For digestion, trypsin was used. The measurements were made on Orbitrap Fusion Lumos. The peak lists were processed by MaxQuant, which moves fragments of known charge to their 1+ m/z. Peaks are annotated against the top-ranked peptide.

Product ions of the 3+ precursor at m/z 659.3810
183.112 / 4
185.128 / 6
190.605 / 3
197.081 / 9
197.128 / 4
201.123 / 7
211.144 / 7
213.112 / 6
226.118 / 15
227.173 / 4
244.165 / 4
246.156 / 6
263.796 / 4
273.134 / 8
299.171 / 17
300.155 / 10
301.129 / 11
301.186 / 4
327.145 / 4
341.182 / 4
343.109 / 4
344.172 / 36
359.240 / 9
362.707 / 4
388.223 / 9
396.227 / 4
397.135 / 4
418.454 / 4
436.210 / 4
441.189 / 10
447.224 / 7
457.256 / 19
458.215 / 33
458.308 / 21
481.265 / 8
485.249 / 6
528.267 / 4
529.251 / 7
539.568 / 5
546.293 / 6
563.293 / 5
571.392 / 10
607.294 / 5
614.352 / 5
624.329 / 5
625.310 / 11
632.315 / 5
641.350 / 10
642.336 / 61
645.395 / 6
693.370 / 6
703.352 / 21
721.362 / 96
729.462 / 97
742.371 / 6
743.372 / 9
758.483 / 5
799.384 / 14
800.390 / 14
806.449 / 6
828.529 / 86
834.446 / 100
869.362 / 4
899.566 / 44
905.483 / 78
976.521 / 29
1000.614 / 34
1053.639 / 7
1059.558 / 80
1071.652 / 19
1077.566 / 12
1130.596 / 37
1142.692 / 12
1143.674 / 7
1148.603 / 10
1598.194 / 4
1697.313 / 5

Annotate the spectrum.
246.156 (y2), 359.240 (y3), 458.308 (y4), 571.392 (y5), 729.462 (y7), 828.529 (y8), 899.566 (y9), 1000.614 (y10), 1071.652 (y11), 1142.692 (y12), 563.293 (b5), 721.362 (b7), 834.446 (b8), 905.483 (b9), 976.521 (b10), 1077.566 (b11), 1148.603 (b12), 1053.639 (y11-H2O), 632.315 (b6-H2O), 703.352 (b7-H2O), 1059.558 (b11-H2O), 1130.596 (b12-H2O), 693.370 (a7), 806.449 (a8), 183.112 (internal SL-H2O), 185.128 (internal AI), 201.123 (internal SL)

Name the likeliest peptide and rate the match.
* RYATASAIAATAVASLVLAR | confident

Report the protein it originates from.
Large ribosomal subunit protein uL4A (RPL4A, P10664), residues 119 to 138 (other genes whose proteins hold it: 1).

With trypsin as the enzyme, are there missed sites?
The missed-cleavage count is 1, with no cut after R1.

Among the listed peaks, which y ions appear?
y2, y3, y4, y5, y7, y8, y9, y10, y11 and y12.